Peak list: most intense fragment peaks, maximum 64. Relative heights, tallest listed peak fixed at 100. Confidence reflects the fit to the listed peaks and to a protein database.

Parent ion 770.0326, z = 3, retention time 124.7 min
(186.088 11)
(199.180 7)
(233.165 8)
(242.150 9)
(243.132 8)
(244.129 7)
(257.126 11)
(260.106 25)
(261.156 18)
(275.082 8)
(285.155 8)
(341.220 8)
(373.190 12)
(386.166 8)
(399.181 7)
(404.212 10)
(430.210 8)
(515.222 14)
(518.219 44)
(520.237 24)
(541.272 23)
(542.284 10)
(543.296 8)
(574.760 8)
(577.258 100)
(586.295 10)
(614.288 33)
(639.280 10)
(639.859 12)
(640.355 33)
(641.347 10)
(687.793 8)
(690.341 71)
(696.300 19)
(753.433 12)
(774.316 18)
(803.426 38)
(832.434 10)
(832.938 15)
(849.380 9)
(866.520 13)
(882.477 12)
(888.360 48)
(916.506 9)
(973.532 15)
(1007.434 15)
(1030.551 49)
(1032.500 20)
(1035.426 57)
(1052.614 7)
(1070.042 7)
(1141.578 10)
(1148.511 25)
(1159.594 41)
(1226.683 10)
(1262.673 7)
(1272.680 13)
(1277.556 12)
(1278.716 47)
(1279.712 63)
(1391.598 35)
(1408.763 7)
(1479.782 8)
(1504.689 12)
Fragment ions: y2 +NK = 261.156, y5 +GSD = 520.237, y6 +G = 577.258, y7 +I = 690.341, y8 +L = 803.426, y9 +L = 916.506, y10 +G = 973.532, y11 +G = 1030.551, y12 +E = 1159.594, y13 +L = 1272.680, b4 = 515.222, b5 +V = 614.288, b6 +C[Carbamidomethyl] = 774.316, b7 +N = 888.360, b8 +F = 1035.426, b8++ = 518.219, b9 +L = 1148.511, b9++ = 574.760, b10 +E = 1277.556, b10++ = 639.280, b12 +GG = 1391.598, b12++ = 696.300, b13 +L = 1504.689, y2-NH3 = 244.129, y12-H2O = 1141.578, b12-NH3++ = 687.793, a5 = 586.295, a8 = 1007.434, int. LE = 243.132, int. VC[Carbamidomethyl] = 260.106, int. C[Carbamidomethyl]N = 275.082, int. GGLL = 341.220
Sequences that fit:
- RDENVC[Carbamidomethyl]NFLEGGLLIGGSDNK with an M+1 precursor, 0.90
PTMs: carbamidomethylation on C6 | Matched intensity: 65% | Protein: AP-3 complex subunit sigma-1 (AP3S1, Q92572) | Protein's organism: Homo sapiens | Stretches of unproven order: R1-N4, G17-D19, N20-K21

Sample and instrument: The specimen is from Homo sapiens. Conditions of this sample: run type: fraction series; material: cell lysate tryptic digest; method: 2D SCX-RP UHPLC-MS/MS, long gradients; fraction: SCX 50 mM salt step. The sample was digested using trypsin. Peptide fragmentation: HCD.